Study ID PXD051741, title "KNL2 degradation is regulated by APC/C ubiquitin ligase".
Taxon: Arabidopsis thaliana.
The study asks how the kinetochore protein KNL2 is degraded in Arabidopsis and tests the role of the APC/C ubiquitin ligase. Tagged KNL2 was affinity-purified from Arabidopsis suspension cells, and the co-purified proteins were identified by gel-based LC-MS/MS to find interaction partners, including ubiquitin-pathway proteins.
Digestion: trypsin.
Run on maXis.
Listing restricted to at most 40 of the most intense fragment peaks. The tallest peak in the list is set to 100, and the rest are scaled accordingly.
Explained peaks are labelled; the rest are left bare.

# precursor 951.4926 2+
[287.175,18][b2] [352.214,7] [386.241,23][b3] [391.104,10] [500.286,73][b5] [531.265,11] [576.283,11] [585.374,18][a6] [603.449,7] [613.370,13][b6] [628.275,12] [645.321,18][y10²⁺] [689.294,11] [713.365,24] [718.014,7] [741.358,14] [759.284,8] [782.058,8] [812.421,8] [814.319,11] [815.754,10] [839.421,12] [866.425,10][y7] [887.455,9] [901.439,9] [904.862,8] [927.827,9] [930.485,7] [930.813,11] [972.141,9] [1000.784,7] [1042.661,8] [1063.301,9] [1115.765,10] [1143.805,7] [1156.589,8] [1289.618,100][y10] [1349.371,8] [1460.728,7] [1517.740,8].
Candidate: (+26)-IFVGGLPYYFTESQVR [possible]
Measured neutral mass: 1900.971 Da